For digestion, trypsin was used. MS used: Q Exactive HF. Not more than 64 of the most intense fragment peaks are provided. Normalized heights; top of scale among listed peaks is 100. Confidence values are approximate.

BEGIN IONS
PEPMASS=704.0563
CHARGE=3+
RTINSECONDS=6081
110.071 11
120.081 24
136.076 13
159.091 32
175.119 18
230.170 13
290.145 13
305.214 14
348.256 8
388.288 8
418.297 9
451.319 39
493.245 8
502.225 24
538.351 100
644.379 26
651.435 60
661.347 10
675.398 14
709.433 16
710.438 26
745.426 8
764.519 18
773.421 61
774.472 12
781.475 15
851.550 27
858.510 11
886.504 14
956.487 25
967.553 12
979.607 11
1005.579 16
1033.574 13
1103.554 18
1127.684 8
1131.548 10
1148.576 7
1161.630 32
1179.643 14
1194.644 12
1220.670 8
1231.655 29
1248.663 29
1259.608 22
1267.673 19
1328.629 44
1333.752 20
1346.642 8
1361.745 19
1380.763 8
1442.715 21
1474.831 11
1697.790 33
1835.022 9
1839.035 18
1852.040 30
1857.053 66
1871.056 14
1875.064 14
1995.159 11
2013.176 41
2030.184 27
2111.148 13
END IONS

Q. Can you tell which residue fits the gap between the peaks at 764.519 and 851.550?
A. The spacing comes out at 87.031. That corresponds to serine (S), residue mass 87.032.

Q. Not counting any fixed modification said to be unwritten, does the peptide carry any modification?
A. Yes, list a TMTpro tag on the N-terminus, phosphorylation on S3 and a TMTpro tag on K12.

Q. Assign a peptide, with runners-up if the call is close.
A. (tmtpro)-RNS(ph)ELFQSLISK(tmtpro) - almost certain, 99%

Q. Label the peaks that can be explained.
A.
- 120.081: F immonium
- 305.214: whole tag
- 451.319: y1+
- 538.351: y2+
- 644.379: b3-H3PO4+
- 651.435: y3+
- 764.519: y4+
- 773.421: b4-H3PO4+
- 851.550: y5+
- 886.504: b5-H3PO4+
- 979.607: y6+
- 1033.574: b6-H3PO4+
- 1103.554: a6+
- 1131.548: b6+
- 1161.630: b7-H3PO4+
- 1248.663: b8-H3PO4+
- 1259.608: b7+
- 1328.629: b8-H2O+
- 1346.642: b8+
- 1361.745: b9-H3PO4+
- 1474.831: b10-H3PO4+

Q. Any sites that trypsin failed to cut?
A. Yes: after R1 (1 in all).